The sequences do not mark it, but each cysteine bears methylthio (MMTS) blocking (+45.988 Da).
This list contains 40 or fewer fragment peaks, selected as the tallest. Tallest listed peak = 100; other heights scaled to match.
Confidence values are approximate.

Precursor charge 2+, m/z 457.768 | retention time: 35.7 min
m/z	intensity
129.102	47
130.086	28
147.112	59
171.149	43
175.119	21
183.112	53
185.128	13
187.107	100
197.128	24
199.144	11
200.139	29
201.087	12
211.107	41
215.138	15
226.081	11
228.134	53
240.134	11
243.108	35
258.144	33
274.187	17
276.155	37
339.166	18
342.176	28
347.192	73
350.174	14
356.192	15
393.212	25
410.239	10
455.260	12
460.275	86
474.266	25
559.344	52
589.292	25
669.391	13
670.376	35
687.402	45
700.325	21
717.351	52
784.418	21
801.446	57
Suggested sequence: LNQVLAEK [99%]
Mods: none | Share of listed intensity explained: 64% | Bond coverage: 7 of 7 | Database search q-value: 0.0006 | Protein: Uncharacterized protein (AXG93_3217s1250, A0A176VWC8) | Species: Marchantia polymorpha | Residues the ladder does not order: none
Fragment assignments:
y1-H2O+: 129.102
y1-NH3+: 130.086
y1+: 147.112
LA internal: 185.128
a2+: 200.139
AE internal: 201.087
b2-NH3+: 211.107
b2+: 228.134
NQ internal: 243.108
y2-H2O+: 258.144
y2+: 276.155
b3-NH3+: 339.166
NQV internal: 342.176
y3+: 347.192
b3+: 356.192
b4+: 455.260
y4+: 460.275
y5+: 559.344
y6-H2O+: 669.391
y6-NH3+: 670.376
y6+: 687.402
y7-NH3+: 784.418
y7+: 801.446

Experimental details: Sampled organism(s): Marchantia polymorpha. Peptides were generated by digestion with trypsin. Peptides were fragmented with HCD and the spectra were recorded on Orbitrap Exploris 480.